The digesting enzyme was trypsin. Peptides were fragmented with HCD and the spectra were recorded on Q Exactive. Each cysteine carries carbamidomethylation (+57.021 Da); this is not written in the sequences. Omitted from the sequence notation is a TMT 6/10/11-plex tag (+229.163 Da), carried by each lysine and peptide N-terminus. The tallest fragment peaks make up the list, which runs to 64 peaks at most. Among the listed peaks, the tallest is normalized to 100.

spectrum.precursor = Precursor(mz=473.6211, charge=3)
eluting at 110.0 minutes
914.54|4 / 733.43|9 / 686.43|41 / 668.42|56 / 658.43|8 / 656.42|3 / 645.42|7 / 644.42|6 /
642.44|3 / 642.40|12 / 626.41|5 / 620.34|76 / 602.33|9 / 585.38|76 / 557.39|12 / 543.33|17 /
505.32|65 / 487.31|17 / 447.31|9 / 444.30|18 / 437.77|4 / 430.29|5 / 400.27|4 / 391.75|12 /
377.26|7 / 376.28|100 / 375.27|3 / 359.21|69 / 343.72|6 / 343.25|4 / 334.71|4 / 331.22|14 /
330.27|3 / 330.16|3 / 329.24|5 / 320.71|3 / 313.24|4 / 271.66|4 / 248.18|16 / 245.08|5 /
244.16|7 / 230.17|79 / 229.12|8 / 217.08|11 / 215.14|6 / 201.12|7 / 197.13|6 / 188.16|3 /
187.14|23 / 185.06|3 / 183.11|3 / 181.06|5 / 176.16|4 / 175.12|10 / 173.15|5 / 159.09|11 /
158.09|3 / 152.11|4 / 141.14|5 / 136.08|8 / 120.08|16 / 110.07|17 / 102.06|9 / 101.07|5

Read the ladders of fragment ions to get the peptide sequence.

For the precursor at m/z 473.6211 in charge state 3+, the neutral mass is 1417.841 Da.

From a start of water plus a proton (19.018), the y ions read from the C-terminal end:
y1 376.28: +357.26 = K(+229.16)
y2 505.32: +129.04 = E
y3 620.34: +115.02 = D
y4 733.43: +113.09 = L/I
Remainder from the last y ion to MH+: 685.42 = unidentified residues

The b-ion series, read from the N-terminus, with a start of 1.007 (one proton):
b1 359.21: +358.20 = E with the terminal +229.16
b3 585.38: +226.17 = maybe L/I + L/I
b4 686.43: +101.05 = T
b6 914.54: +228.11 = possibly D + L/I, or E + V, or M + P
What remains between the final b ion and the whole peptide (MH+, less water)? 486.30 = possibly E + K(+229.16)

Sequence with mass gaps: E[226.17]TLDEK. I and L are not distinguished.

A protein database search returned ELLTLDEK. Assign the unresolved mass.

Gap 226.17 -> LL (226.168)
Total: 1417.843 Da calculated, 1417.841 Da from the precursor.

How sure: firm
Ion assignments:
ion	m/z
imm E	102.06
internal LT-CO	187.14
internal LT-H2O	197.13
internal LD-CO	201.12
internal LT	215.14
internal DE-CO	217.08
internal LD	229.12
cleaved tag	230.17
y2-H2O^2	244.16
internal DE	245.08
internal TLD	330.16
a1	331.22
b1	359.21
y1	376.28
a2	444.30
y2-H2O	487.31
y2	505.32
a3	557.39
b3	585.38
y3-H2O	602.33
y3	620.34
a4	658.43
b4-H2O	668.42
b4	686.43
y4	733.43
b6	914.54